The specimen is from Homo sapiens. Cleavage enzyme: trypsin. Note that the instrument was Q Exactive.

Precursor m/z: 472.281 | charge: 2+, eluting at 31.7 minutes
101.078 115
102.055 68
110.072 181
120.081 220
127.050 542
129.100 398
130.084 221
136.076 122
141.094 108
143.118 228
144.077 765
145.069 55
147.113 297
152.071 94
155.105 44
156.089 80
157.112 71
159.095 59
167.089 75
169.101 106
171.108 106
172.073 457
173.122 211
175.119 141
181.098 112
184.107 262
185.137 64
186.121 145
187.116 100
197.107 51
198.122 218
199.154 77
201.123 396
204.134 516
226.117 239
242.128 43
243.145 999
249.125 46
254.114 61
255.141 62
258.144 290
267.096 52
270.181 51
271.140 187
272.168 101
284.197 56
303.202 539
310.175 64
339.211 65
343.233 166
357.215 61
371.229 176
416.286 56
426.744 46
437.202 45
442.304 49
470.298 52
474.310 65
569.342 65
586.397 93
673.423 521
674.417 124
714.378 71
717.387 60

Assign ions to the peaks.
147.113 y1, 204.134 y2, 303.202 y3, 416.286 y4, 586.397 y6, 673.423 y7, 172.073 b1, 271.140 b2, 254.114 b2-NH3, 144.077 a1, 243.145 a2, 201.123 int. SI, 258.144 int. SIG, 270.181 int. GIV, 284.197 int. IGI, 357.215 int. VSIG, 371.229 int. SIGI

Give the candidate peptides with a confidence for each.
[Carbamidomethyl]-NVSIGIVGK (confidence 85%)